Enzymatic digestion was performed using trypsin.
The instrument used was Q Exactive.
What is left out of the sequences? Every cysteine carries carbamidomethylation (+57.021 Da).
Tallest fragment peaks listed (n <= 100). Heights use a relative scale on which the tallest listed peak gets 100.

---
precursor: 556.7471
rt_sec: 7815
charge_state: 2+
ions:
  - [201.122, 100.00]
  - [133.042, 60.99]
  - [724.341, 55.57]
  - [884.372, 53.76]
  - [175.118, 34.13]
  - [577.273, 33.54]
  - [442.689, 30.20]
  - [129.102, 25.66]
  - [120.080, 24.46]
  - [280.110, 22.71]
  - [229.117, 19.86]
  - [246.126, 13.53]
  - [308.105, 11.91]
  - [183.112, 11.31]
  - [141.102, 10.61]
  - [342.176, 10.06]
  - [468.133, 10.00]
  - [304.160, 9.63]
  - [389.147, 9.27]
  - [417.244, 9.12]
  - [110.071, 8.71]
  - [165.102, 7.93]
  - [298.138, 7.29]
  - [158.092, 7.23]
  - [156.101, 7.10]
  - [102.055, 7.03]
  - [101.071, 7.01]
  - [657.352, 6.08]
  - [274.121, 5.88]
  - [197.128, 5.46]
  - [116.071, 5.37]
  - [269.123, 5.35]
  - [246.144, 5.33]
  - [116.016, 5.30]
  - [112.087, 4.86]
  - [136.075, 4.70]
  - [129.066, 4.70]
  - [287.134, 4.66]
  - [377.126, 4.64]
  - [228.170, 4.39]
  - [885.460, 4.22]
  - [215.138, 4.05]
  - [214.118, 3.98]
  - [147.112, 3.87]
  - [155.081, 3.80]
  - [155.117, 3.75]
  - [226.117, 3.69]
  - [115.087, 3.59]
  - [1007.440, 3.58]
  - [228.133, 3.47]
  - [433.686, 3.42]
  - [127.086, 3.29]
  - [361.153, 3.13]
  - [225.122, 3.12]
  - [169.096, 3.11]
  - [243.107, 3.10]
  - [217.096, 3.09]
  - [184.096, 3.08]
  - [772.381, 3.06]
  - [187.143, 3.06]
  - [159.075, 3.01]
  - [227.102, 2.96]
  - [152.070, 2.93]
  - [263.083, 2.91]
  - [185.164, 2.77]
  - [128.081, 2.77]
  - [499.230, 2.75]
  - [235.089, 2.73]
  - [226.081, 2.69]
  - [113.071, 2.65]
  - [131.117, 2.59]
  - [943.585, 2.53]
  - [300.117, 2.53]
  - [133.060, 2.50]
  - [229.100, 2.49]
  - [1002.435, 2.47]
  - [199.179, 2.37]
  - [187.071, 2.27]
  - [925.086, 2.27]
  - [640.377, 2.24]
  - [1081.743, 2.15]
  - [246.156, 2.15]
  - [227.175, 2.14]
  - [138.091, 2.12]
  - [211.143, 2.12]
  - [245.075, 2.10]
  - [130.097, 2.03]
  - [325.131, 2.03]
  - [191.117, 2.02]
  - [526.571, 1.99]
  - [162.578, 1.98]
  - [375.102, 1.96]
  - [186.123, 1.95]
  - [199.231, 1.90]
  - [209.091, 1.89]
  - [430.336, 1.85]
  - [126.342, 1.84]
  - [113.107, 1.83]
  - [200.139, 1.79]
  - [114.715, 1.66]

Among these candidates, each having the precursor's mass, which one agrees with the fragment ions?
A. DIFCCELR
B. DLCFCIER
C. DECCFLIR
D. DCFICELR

B

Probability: 99%
Fragment annotation:
102.055 immonium E
112.087 immonium R-17
120.080 immonium F
133.042 immonium C(cam)
158.092 y1-17
175.118 y1
201.122 a2
229.117 b2
246.126 int LC-28
274.121 int LC
280.110 int CF-28
287.134 y2-17
304.160 y2
308.105 int CF
361.153 a3
389.147 b3
417.244 y3
433.686 y6-18(2+)
442.689 y6(2+)
468.133 int CFC
499.230 y7(2+)
577.273 y4
724.341 y5
884.372 y6